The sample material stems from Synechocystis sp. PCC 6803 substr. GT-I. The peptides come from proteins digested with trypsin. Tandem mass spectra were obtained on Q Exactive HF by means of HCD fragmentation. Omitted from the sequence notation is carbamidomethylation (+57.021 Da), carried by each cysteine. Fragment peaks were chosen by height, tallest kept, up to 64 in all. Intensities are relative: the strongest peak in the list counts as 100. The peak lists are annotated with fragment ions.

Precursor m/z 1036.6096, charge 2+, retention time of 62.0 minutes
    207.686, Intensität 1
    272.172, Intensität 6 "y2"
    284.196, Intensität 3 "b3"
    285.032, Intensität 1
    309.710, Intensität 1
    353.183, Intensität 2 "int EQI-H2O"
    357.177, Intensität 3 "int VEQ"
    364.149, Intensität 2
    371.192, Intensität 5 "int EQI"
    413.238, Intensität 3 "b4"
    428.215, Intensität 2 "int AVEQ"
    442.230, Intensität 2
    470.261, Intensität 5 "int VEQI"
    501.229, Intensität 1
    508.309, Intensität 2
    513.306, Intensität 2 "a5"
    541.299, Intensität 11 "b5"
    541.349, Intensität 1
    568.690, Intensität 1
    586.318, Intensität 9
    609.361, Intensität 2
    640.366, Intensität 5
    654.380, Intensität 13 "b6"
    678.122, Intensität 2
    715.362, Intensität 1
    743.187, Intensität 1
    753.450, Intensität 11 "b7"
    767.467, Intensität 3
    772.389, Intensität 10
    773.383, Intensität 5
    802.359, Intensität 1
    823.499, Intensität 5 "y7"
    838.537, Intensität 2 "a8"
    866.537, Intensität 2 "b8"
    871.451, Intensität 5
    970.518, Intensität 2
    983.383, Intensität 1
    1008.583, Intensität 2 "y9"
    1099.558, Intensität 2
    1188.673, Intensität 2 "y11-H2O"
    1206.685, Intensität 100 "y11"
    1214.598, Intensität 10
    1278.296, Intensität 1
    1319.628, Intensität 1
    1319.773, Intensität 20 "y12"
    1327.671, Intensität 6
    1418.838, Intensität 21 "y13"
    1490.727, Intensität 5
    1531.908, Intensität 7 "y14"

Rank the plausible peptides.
{"LAVEQIVIPTGQPVELLPR": 0.99}

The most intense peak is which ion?
m/z 1206.685: y11, the last 11 residues (PTGQPVELLPR), charge 1+.

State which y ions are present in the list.
y2, y7, y9, y11, y12, y13 and y14.

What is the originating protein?
Ycf45 protein (ycf45, P72964), residues 536 to 554.